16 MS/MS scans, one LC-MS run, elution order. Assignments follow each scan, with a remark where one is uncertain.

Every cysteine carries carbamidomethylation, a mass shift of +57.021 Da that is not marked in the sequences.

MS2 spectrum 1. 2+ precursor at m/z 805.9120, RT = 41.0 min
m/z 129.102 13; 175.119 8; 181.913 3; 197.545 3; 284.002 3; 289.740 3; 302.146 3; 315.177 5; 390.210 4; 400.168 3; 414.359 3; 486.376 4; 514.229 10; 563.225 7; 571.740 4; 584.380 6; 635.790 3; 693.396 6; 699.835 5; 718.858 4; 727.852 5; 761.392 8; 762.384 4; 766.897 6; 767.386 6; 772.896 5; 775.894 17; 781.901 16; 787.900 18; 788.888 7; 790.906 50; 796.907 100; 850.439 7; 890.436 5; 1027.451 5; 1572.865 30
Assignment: IVKKDVEAAAASGSAR plus a calcium ion in place of two protons (+37.947 Da), site not determined (prob. 0.40); else anything else (prob. 0.60)
Peaks accounted for:
175.119 y1
315.177 y3-H2O
390.210 y4
514.229 y11++
563.225 y12-NH3++
571.740 y12++
584.380 b5
635.790 y13++
699.835 y14++
718.858 b15++
761.392 y9
796.907 precursor-H2O++
850.439 b7
1027.451 y11

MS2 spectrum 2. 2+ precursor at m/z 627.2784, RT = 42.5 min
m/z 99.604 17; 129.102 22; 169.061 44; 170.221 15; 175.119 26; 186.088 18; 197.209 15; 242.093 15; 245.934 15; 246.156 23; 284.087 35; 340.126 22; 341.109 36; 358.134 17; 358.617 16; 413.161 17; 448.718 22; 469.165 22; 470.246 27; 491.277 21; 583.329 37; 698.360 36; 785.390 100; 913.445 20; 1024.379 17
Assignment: AN[-17.0265]DGQSDLSHAR (prob. 0.70); else anything else (prob. 0.30)
Peaks accounted for:
169.061 b2
175.119 y1
186.088 GQ internal
246.156 y2
284.087 b3
341.109 b4
448.718 y8-NH3++
469.165 b5
470.246 y4
583.329 y5
698.360 y6
785.390 y7
913.445 y8

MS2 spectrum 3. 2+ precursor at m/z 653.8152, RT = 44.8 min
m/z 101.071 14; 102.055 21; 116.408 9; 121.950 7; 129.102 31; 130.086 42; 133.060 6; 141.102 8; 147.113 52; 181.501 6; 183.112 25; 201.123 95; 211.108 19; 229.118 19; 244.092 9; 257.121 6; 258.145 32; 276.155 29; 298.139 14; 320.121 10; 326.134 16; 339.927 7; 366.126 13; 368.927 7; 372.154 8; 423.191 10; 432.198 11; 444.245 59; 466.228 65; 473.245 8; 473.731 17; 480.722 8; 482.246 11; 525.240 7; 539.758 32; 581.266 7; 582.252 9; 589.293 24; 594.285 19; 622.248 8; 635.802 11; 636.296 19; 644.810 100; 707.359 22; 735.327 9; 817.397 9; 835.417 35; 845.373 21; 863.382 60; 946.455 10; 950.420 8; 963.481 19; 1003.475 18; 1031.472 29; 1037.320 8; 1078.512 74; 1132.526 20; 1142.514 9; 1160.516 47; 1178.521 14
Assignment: not identified

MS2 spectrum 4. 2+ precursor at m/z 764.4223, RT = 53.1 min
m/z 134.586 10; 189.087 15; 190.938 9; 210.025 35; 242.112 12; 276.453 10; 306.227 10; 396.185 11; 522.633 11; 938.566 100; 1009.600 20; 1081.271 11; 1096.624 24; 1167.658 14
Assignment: STATASAPPLVKEAGK (prob. 0.90)
Mods: none; Precursor error: -0.2 ppm; Intensity explained: 64%; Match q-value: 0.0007; Order taken from the database: S1-T2, A3-T4, P8-K16
Peaks accounted for:
189.087 b2
242.112 b3-H2O
938.566 y9
1009.600 y10
1096.624 y11
1167.658 y12

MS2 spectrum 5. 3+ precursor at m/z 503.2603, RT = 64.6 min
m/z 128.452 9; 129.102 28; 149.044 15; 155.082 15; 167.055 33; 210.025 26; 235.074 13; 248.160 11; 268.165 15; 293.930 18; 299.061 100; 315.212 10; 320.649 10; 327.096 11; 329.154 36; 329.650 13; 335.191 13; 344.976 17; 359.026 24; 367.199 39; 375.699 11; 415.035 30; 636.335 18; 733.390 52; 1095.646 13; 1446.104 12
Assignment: SM[+15.9949]KNPTVPGLMSTK selected as M+1 (prob. 0.90)
Mods: oxidation on M2; Intensity explained: 38%; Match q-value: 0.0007; Order taken from the database: S1-M2, K3-V7, G9-M11, T13-K14
Peaks accounted for:
129.102 y1-H2O
235.074 b2
248.160 y2
268.165 PGL internal
329.154 b6-H2O++
335.191 y3
367.199 y7++
636.335 y6
733.390 y7

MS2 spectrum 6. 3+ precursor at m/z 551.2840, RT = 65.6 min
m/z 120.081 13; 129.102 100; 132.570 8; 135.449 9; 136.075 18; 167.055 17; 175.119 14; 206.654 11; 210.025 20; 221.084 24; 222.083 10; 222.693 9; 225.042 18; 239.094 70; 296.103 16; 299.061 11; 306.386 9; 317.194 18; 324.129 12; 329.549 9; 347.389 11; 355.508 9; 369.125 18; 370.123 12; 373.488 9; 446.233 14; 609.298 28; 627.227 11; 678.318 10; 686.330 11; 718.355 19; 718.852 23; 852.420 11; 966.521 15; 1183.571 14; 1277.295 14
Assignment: SKGEHFLDKYEAAR selected as M+1 (prob. 0.90)
Mods: none; Intensity explained: 28%; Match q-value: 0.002; Order taken from the database: S1-K2, G3-F6, D8-K9
Peaks accounted for:
120.081 imm F
136.075 imm Y
175.119 y1
317.194 y3
324.129 GEH internal
446.233 y4
609.298 y5
686.330 b6
718.355 y12++
718.852 y12++ iso1
852.420 y7

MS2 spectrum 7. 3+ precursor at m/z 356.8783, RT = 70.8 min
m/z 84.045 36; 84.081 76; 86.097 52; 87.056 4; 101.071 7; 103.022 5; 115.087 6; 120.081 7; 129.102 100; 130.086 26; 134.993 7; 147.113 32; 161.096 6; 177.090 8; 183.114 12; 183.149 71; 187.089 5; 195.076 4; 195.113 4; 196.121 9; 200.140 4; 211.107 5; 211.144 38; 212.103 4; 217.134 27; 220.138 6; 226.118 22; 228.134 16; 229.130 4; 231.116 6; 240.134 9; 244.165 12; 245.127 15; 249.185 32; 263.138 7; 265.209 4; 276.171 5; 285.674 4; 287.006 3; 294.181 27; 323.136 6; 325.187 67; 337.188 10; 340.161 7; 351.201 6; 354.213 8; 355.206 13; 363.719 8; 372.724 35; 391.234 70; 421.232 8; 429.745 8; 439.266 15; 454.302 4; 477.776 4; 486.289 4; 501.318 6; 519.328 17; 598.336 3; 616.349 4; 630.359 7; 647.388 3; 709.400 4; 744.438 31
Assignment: PINPQKPFK (prob. 0.99)
Mods: none; Precursor error: +0.3 ppm; Intensity explained: 80%; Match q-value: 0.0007; Order taken from the database: none
Peaks accounted for:
84.045 imm Q-NH3
84.081 imm K-NH3
86.097 imm L/I
87.056 imm N
101.071 imm Q
120.081 imm F
129.102 y1-H2O
130.086 y1-NH3
147.113 y1
183.149 a2
196.121 y3++
200.140 IN-CO internal
211.144 b2
212.103 NP internal
217.134 PF-CO internal
226.118 PQ internal
228.134 IN internal
245.127 PF internal
276.171 y2-H2O
294.181 y2
325.187 b3
340.161 NPQ internal
351.201 precursor-NH3+++
354.213 PQK internal
372.724 y6++
391.234 y3
421.232 y7-NH3++
429.745 y7++
477.776 y8-NH3++
486.289 y8++
501.318 y4-H2O
519.328 y4
598.336 PQKPF internal
630.359 y5-NH3
647.388 y5
744.438 y6

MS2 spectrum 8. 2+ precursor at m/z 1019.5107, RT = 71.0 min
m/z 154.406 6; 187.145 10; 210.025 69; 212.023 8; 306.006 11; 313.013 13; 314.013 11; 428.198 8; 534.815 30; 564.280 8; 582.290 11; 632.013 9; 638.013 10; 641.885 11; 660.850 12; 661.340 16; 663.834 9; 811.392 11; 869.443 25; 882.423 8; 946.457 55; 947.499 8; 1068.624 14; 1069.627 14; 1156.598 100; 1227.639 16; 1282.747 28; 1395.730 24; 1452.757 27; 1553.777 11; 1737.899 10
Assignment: AAASPSTGPAAPIPTSPSTSGGR (prob. 0.90)
Mods: none; Precursor error: -2.9 ppm; Intensity explained: 49%; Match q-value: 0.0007; Order taken from the database: A1-S4, P5-S6, P9-A10, P12-I13, P14-P17, S18-R23
Peaks accounted for:
564.280 y6
811.392 b10
869.443 y19++
882.423 b11
946.457 y10
1156.598 y12
1227.639 y13
1395.730 y15
1452.757 y16
1553.777 y17
1737.899 y19

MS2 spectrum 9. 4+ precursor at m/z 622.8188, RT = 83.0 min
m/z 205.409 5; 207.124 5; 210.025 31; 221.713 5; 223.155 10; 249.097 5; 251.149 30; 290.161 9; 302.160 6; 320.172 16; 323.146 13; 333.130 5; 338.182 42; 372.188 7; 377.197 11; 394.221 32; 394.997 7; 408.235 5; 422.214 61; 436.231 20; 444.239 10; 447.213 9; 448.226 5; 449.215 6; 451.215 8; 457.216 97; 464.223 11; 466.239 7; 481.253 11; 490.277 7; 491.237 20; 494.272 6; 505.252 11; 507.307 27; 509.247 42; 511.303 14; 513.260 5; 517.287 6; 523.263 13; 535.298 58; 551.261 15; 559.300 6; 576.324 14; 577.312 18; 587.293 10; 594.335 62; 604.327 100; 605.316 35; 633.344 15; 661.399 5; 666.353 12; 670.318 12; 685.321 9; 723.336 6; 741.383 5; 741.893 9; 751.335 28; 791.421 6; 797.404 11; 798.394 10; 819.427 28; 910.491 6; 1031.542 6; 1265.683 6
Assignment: no reliable match

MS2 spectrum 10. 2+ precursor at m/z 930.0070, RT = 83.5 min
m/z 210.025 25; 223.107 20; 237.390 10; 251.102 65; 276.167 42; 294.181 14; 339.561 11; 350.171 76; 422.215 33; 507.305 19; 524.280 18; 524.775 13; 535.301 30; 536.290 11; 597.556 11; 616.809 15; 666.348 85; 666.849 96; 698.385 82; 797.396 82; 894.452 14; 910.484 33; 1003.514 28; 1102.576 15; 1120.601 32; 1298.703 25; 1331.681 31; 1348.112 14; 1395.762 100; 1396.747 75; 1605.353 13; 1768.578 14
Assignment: SYVLPPVVGKQPTTDTR selected as M+1 (prob. 0.90)
Mods: none; Intensity explained: 41%; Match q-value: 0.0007; Order taken from the database: S1-Y2, P6-V7, G9-D15, T16-R17
Peaks accounted for:
223.107 a2
251.102 b2
276.167 y2
294.181 PPV internal
350.171 b3
698.385 y13++
1003.514 y9
1102.576 y10
1298.703 y12
1395.762 y13

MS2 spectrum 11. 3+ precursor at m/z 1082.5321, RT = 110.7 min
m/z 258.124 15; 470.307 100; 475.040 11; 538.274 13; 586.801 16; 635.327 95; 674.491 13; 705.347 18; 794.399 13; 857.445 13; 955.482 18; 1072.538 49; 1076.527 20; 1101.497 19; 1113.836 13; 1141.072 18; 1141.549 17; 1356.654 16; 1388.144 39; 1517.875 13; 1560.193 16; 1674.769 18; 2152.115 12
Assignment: AWLYEDSVHPHGEKNPRPLCWSDPVVR selected as M+1 (prob. 0.60); else anything else (prob. 0.40)
Peaks accounted for:
258.124 b2
470.307 y4
955.482 y16++
1072.538 y18++
1076.527 precursor-NH3+++
1101.497 b9
1141.072 y19++
1388.144 b23++

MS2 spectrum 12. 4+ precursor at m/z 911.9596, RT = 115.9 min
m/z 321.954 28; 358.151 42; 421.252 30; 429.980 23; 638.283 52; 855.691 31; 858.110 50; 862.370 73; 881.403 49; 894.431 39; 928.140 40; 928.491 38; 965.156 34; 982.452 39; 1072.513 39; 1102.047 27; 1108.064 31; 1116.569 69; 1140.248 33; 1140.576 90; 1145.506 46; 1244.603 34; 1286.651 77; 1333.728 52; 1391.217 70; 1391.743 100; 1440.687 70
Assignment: SHPYFTEPLPELPHLNTTKPVVYTCGTMKER selected as M+2 (prob. 0.90)
Mods: only the fixed ones; Intensity explained: 53%; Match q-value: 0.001; Order taken from the database: S1-H2, P3-E7, P8-L9, P10-L12, P13-K19, P20-V22, C25-R31
Peaks accounted for:
638.283 PYFTE internal
862.370 b7
881.403 y7
982.452 y8
1072.513 b9
1102.047 b19++
1108.064 y19-NH3++
1116.569 y19++
1140.248 y29+++
1140.576 y29+++ iso1
1145.506 y9
1391.217 y24++
1440.687 y12

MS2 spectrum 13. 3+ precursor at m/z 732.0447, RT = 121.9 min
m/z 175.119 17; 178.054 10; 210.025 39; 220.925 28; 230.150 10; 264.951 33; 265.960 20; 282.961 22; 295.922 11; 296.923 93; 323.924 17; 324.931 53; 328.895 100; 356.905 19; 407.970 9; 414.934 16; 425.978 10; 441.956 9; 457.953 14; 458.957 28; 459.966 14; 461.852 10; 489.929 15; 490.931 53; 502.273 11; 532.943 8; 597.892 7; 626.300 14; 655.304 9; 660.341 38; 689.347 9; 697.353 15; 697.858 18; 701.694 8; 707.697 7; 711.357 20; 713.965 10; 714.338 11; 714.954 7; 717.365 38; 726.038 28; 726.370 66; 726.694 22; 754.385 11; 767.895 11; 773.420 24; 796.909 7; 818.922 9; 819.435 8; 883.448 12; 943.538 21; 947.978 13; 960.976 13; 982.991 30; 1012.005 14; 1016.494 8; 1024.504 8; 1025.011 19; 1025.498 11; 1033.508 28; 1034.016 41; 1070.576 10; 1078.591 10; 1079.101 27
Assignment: KTAQELNVSLEGIIGTGGGVGR with a potassium ion in place of a proton (+37.956 Da); the site is not settled (prob. 0.40); else anything else (prob. 0.60)
Peaks accounted for:
175.119 y1
230.150 b2
502.273 y6
626.300 b11++
660.341 y8
689.347 y21+++
711.357 b13++
726.038 precursor-H2O+++
726.370 precursor-NH3+++
767.895 b14++
773.420 y9
818.922 y17++
883.448 y18++
943.538 y11
982.991 y20++
1024.504 y21-H2O++
1025.011 y21-NH3++
1033.508 y21++
1034.016 y21++ iso1

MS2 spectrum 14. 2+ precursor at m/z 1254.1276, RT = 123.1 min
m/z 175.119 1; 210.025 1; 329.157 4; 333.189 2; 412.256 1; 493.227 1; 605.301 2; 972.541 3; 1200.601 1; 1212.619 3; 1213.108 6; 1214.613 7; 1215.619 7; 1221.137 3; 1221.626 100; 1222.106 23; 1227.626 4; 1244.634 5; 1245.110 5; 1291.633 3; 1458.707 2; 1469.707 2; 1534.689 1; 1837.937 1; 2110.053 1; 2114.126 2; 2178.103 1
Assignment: RGDYIPGLQVDGM[+15.9949]DVLAVQEGTR selected as M+2 (prob. 0.90)
Mods: oxidation on M13; Intensity explained: 18%; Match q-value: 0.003; Order taken from the database: R1-D3, Y4-I5, P6-D11, G12-D14, V15-E20, G21-T22
Peaks accounted for:
175.119 y1
329.157 b3
333.189 y3
605.301 b5
972.541 y9
1214.613 b11
1215.619 b11 iso1
1227.626 y12-CH4SO
1291.633 y12
1469.707 b14-CH4SO

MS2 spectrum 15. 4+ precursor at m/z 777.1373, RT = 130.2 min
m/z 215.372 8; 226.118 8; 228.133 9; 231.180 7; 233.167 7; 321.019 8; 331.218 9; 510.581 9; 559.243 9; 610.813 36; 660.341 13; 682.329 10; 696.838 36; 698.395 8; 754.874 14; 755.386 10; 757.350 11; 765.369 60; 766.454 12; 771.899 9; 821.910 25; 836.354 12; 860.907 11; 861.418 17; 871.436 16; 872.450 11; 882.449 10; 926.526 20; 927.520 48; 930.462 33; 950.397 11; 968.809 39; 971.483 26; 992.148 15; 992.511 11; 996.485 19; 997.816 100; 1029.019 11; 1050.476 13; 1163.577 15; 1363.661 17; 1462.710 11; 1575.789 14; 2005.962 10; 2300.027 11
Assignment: ISDGSYGRVIDAEVLHGDEQLFWGERR selected as M+1 (prob. 0.90)
Mods: none; Intensity explained: 57%; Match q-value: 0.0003; Order taken from the database: G4-S5, Y6-D11, A12-E13, G17-D18, E19-E25
Peaks accounted for:
331.218 y2
510.581 y12+++
610.813 y9++
682.329 b13++
696.838 y11++
765.369 y12++
821.910 y13++
871.436 y14++
882.449 y22+++
930.462 y24+++
968.809 y25+++
971.483 y16++
997.816 y26+++
1163.577 b11
1363.661 b13
1462.710 b14
1575.789 b15

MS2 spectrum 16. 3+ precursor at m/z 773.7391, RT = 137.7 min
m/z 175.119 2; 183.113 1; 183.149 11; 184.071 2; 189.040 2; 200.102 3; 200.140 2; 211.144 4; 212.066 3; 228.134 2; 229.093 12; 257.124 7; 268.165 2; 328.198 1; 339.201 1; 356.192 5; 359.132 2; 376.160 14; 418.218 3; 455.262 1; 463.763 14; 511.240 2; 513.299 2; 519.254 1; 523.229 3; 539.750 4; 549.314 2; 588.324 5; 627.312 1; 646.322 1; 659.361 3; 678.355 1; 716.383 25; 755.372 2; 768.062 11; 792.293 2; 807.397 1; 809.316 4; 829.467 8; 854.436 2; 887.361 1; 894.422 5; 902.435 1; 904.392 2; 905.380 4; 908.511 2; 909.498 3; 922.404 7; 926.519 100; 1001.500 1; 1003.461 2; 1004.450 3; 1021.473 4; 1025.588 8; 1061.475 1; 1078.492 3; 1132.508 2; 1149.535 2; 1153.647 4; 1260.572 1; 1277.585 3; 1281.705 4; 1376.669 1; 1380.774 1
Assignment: none found

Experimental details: Species listed for the study: Leishmania tarentolae and Trypanosoma cruzi cruzi. The proteins had been digested by trypsin. Note that the instrument was Q Exactive.